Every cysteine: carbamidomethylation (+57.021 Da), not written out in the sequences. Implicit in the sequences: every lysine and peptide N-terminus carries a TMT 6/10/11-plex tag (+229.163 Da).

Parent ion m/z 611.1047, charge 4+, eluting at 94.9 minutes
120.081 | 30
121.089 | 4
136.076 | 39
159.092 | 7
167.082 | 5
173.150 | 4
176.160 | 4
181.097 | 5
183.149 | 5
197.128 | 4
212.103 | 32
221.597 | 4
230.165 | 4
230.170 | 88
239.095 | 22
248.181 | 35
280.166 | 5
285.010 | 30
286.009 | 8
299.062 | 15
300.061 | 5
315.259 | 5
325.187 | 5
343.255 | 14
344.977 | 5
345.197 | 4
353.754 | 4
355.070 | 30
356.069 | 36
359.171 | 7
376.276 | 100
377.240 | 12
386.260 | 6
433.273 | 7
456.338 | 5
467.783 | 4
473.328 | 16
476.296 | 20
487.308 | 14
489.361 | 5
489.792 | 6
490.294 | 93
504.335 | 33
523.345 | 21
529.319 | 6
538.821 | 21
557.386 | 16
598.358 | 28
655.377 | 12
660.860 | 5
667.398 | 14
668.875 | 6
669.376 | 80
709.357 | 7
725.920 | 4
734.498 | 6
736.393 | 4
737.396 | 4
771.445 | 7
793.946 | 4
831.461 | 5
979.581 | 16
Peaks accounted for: 376.276 y1+ +K; 504.335 y2+ +Q; 667.398 y3+ +Y; 734.498 b2+ +KF; 433.273 b3++ +M; 979.581 b4+ +N; 490.294 b4++; 538.821 b5++ +P; 669.376 b7++ +FN; 725.920 b8++ +L; 831.461 b10++ +PN; 487.308 y2-NH3+; 660.860 b7-NH3++; 212.103 int(NP); 325.187 int(NLP); 359.171 int(NPF); 120.081 F immonium; 136.076 Y immonium; 230.170 whole tag
Likeliest peptide: KFMNPFNLPNLYQK
How sure: confident, 99%
Runners-up: none
Monoisotopic mass: 2440.3909 Da
Error: -0.5 ppm
Intensity explained: 57%
Bond coverage: 10 of 13
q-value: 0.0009
Protein's organism: Mus musculus
Measured neutral mass: 2440.390 Da

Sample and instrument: Biological source: Mus musculus. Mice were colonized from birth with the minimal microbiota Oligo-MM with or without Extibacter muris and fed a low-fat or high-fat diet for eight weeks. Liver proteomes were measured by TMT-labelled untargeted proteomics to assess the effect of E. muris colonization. Experimental condition: material: liver. The protease here was trypsin. Recorded on Q Exactive HF.